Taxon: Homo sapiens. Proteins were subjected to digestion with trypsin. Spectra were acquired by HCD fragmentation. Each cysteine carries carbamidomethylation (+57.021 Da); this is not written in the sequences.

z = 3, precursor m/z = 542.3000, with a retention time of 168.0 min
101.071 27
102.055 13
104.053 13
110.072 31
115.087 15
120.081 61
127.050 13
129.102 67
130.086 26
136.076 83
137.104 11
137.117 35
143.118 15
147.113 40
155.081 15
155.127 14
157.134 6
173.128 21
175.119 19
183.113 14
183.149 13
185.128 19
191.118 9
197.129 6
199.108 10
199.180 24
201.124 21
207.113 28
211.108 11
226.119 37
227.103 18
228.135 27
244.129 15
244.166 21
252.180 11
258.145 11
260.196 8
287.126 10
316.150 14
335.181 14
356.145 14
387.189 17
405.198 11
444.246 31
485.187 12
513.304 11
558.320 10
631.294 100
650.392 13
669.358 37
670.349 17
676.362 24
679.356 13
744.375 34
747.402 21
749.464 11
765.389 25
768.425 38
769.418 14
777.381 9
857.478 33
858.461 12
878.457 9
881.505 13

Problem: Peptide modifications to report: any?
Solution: No, none.

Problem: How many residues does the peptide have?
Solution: 14 residues in total.

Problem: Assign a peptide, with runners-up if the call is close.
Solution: KDSIPQVLLPEEEK, confident, 99%

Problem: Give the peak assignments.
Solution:
631.294 → y5
129.102 → y1-18
147.113 → y1
768.425 → b7
226.119 → b2-18
669.358 → b6
744.375 → y6
444.246 → b4
101.071 → imm(Q)
130.086 → y1-17
227.103 → b2-17
387.189 → y3-18
244.129 → b2
356.145 → int. PEE
335.181 → b6^2
316.150 → y5^2
102.055 → imm(E)
881.505 → b8
485.187 → int. PEEE
258.145 → y2-18
405.198 → y3

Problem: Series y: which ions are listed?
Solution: y1, y3, y5 and y6.

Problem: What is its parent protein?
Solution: Rho guanine nucleotide exchange factor 6 (ARHGEF6, Q15052), residues 682 to 695.

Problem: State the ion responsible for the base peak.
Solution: The signal at m/z 631.294 corresponds to y5, namely the last 5 residues (PEEEK), charge 1+.